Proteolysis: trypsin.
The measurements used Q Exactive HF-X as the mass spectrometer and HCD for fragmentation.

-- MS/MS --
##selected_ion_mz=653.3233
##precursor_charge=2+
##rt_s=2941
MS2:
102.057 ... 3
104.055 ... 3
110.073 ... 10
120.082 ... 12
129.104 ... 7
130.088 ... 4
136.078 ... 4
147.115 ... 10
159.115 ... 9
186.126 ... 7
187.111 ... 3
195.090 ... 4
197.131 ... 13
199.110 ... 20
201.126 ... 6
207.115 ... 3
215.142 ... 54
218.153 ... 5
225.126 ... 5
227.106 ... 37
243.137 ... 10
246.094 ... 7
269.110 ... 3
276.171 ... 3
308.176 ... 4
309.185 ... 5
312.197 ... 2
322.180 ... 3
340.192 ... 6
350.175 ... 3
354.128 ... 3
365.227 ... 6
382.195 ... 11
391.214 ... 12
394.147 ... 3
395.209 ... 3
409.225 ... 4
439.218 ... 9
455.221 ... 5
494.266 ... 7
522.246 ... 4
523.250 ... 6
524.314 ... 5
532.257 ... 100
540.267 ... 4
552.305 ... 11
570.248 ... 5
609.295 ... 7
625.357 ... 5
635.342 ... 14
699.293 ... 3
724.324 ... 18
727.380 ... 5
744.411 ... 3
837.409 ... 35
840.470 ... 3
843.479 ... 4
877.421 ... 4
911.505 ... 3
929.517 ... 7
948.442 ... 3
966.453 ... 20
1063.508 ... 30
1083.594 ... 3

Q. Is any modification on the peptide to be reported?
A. No, there is none to report.

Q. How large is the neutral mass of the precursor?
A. A neutral mass of 1304.632 Da follows from (m/z − 1.00728) × 2.

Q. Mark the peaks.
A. a(1) (102.057) | immonium F (120.082) | y(1)-H2O (129.104) | y(1)-NH3 (130.088) | y(1) (147.115) | int PE-CO (199.110) | y(2)-NH3 (201.126) | a(2) (215.142) | y(2) (218.153) | b(2)-H2O (225.126) | int PE (227.106) | b(2) (243.137) | a(3) (312.197) | b(3)-H2O (322.180) | b(3) (340.192) | y(3) (365.227) | int PEID (455.221) | y(4) (494.266) | y(9)-H2O++ (523.250) | y(9)++ (532.257) | int PEIDD (570.248) | y(5) (609.295) | int PEIDDE (699.293) | y(6) (724.324) | y(7) (837.409) | y(8)-H2O (948.442) | y(8) (966.453) | y(9) (1063.508)

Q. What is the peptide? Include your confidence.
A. ELPEIDDEFAK (prob. 98%)

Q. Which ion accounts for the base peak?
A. m/z: 532.257 | Ion: y(9)++ | Description: the last 9 residues (PEIDDEFAK), charge 2+

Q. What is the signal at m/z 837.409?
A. The peak at m/z 837.409 belongs to y(7), i.e. the last 7 residues (IDDEFAK), charge 1+.

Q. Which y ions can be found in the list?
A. y1, y2, y3, y4, y5, y6, y7, y8 and y9.